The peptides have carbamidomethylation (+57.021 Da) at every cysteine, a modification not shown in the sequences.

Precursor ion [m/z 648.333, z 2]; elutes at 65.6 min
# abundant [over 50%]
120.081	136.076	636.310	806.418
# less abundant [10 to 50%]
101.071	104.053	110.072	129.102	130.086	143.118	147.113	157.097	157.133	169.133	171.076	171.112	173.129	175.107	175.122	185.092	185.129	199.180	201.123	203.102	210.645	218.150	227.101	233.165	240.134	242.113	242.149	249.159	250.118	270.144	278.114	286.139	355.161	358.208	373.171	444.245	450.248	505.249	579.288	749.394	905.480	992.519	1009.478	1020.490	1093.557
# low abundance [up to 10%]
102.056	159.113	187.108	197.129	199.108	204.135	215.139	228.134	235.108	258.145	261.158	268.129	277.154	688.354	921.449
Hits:
1. TTTSVGLGEAFGR | 0.99
Modified residues: none
Theoretical neutral mass: 1294.6517 Da
Share of listed intensity explained: 41%
Bonds covered: 9 of 12
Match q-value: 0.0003
Neutral mass: 1294.651 Da
Residues whose order the peaks leave open: A10-G12
Peak assignments: y1 (175.122), y4 (450.248), y5 (579.288), y6 (636.310), y7 (749.394), y8 (806.418), y9 (905.480), y10 (992.519), y11 (1093.557), b2 (203.102), y9-H2O 2+ (444.245), b2-H2O (185.092), b3-H2O (286.139), b4-H2O (373.171), a2 (175.107), int(GLG) (228.134), imm(E) (102.056), imm(F) (120.081)

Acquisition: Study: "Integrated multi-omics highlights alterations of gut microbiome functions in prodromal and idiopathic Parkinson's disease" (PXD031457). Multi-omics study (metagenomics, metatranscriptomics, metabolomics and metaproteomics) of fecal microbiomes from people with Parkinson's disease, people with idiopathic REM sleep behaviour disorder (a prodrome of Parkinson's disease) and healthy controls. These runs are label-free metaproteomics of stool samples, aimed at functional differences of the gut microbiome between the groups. Experimental condition: organism: human gut metagenome; material: feces. The peptides result from digestion with trypsin. Instrument: Q Exactive HF.